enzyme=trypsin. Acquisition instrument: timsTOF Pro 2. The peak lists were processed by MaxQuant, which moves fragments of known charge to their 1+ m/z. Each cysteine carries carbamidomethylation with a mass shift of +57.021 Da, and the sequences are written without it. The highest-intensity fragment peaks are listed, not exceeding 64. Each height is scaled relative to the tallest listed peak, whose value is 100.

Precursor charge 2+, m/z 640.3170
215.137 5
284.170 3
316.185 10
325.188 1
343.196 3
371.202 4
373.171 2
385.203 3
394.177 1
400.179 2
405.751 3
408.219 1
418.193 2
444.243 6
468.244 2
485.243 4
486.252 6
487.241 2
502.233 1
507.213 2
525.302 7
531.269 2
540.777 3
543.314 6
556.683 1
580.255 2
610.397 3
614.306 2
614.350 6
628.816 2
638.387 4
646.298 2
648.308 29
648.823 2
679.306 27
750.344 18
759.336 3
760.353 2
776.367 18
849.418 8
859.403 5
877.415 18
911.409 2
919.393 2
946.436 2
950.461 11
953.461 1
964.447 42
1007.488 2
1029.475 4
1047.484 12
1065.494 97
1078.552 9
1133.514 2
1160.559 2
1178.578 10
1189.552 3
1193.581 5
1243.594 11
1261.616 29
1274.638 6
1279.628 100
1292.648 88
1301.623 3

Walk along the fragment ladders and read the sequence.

The neutral mass calculated from the precursor m/z 640.3170 and charge 2+ is 1278.619 Da.

y ladder (C-terminus first), start = water + proton (19.018):
y2 284.170: +265.152 = perhaps H + K (order unknown)
y3 371.202: +87.032 = S
y4 485.243: +114.041 = N
y5 648.308: +163.065 = Y
y6 776.367: +128.059 = Q
y7 877.415: +101.048 = T
y8 964.447: +87.032 = S
y9 1065.494: +101.047 = T
y10 1178.578: +113.084 = L/I
How far from the last y ion to MH+? 101.05 = T

The b series goes from the N-terminus, and its starting value is a proton (1.007):
b2 215.137: +214.130 = perhaps L/I + T (order unknown)
b3 316.185: +101.048 = T
b? 1133.514: +817.329 = a stretch that the mass alone does not identify
The whole peptide (MH+ - H2O) lies 128.10 above the last b ion, matching K

From b 1133.514, y 284.170 and the neutral mass: 137.05 = H

The sequence assigned to this spectrum is TLTSTQYNSHK, and its computed mass is 1278.620 Da. Caveat: nothing in these steps tells L from I.

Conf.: 99%
Identified fragments: b2 (215.137), y2 (284.170), b3 (316.185), y3 (371.202), b4-18 (385.203), internal TSTQ (418.193), y4 (485.243), b5-18 (486.252), b6-18 (614.306), y5 (648.308), y6-17 (759.336), y6 (776.367), y7-18 (859.403), y7 (877.415), y8-18 (946.436), y8 (964.447), y9-18 (1047.484), y9 (1065.494), b10 (1133.514), y10-18 (1160.559), y10 (1178.578), parent (1279.628)